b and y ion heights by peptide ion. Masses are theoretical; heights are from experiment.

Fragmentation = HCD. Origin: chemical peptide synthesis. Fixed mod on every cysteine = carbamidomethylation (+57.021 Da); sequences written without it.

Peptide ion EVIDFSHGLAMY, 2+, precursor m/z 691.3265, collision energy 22
182.081 81 y1
229.118 46 b2
313.122 67 y2
342.202 8 b3
384.159 17 y3
457.229 5 b4
499.751 5 b9 2+
520.729 1 y9 2+
535.269 32 b10 2+
554.264 2 y5
577.271 14 y10 2+
600.790 15 b11 2+
604.298 3 b5
691.330 56 b6
778.355 15 y7
828.389 2 b7
885.410 2 b8
925.424 13 y8
998.494 34 b9
1040.451 43 y9
1069.531 100 b10
1153.535 47 y10
1200.572 44 b11

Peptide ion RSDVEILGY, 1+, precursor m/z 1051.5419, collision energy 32
182.081 2 y1
244.140 14 b2
359.167 100 b3
458.236 14 b4
587.278 65 b5
700.362 16 b6
813.446 22 b7
870.468 23 b8

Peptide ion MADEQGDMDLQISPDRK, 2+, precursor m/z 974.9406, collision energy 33
203.085 15 b2
303.214 37 y2
318.112 41 b3
447.154 17 b4
515.294 56 y4
575.213 5 b5
602.326 100 y5
715.410 31 y6
747.261 4 b7
751.867 4 y13 2+
816.388 5 y14 2+
843.468 35 y7
873.902 10 y15 2+
956.552 43 y8
993.329 12 b9
1071.579 24 y9
1202.620 26 y10
1317.647 6 y11
1347.556 5 b12
1374.668 48 y12
1502.727 5 y13

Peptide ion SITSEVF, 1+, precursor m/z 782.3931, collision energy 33
166.086 23 y1
201.123 100 b2
265.155 33 y2
302.171 70 b3
389.203 27 b4
518.246 22 b5
582.277 4 y5
617.314 7 b6

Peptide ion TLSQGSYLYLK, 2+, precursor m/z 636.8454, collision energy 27
147.113 6 y1
215.139 47 b2
260.197 7 y2
302.171 7 b3
423.260 11 y3
430.230 1 b4
486.263 3 y8 2+
529.779 9 y9 2+
536.344 4 y4
586.322 2 y10 2+
699.408 6 y5
786.440 7 y6
843.461 53 y7
971.520 14 y8
1058.552 100 y9

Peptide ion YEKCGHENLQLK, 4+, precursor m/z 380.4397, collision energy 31
147.113 100 y1
211.108 2 b3 2+
251.173 4 y4 2+
260.197 52 y2
293.113 36 b2
340.140 2 b8 3+
388.163 20 b6 2+
388.255 12 y3
452.685 24 b7 2+
469.756 4 y8 2+
501.340 6 y4
509.706 77 b8 2+
549.772 8 y9 2+
566.248 18 b9 2+
615.382 5 y5
678.340 2 y11 2+
744.425 6 y6
775.319 10 b6
904.362 2 b7

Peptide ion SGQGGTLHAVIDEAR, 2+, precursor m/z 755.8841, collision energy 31
145.061 6 b2
175.119 19 y1
246.156 53 y2
273.119 6 b3
330.141 6 b4
375.199 47 y3
455.741 25 y8 2+
488.210 11 b6
490.226 22 y4
512.283 6 y9 2+
591.317 14 y11 2+
603.310 33 y5
619.828 33 y12 2+
683.857 6 y13 2+
702.378 44 y6
712.368 14 y14 2+
738.353 39 b8
773.415 83 y7
809.390 28 b9
908.458 25 b10
910.474 100 y8
1021.543 8 b11
1023.558 36 y9
1124.606 11 y10
1136.569 17 b12
1181.627 14 y11
1238.649 39 y12
1265.612 19 b13
1336.649 6 b14

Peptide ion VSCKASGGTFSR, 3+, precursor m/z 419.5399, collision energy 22
187.108 7 b2
205.113 1 y3 2+
255.637 1 y4 2+
262.151 2 y2
409.219 7 y3
455.741 5 y9 2+
510.267 2 y4
535.756 35 y10 2+
567.289 2 y5
579.272 100 y11 2+
624.310 4 y6
711.342 5 y7
747.345 1 b8
782.379 7 y8
910.474 1 y9

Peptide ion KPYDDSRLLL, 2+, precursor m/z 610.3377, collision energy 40
132.102 3 y1
226.155 12 b2
245.186 4 y2
389.218 3 b3
431.706 3 b7 2+
488.248 2 b8 2+
504.245 2 b4
514.371 4 y4
544.790 4 b9 2+
546.290 6 y9 2+
601.403 100 y5
619.272 3 b5
706.304 4 b6
716.430 41 y6
831.457 50 y7
994.520 78 y8
1091.573 90 y9

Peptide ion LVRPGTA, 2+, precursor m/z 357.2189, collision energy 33
191.103 10 y2
213.160 7 b2
248.124 2 y3
345.177 20 y4
369.261 22 b3
501.278 86 y5
523.335 26 b5
600.346 100 y6
624.383 7 b6

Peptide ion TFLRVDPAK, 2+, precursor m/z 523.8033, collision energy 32
147.113 26 y1
218.150 13 y2
249.123 7 b2
315.203 64 y3
366.706 5 b6 2+
518.309 4 b4
685.399 4 y6
732.404 100 b6
798.483 6 y7
829.457 4 b7
900.494 17 b8

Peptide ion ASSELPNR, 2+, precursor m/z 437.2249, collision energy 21
159.076 27 b2
175.119 2 y1
246.108 1 b3
250.153 3 y4 2+
289.162 2 y2
358.190 21 y6 2+
375.151 10 b4
386.215 100 y3
401.706 11 y7 2+
488.235 8 b5
499.299 39 y4
628.341 19 y5
715.373 50 y6
802.405 6 y7

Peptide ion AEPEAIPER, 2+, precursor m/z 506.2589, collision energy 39
175.119 31 y1
201.087 14 b2
298.140 46 b3
401.214 66 y3
406.219 19 y7 2+
514.298 20 y4
585.336 100 y5
714.378 80 y6
811.431 44 y7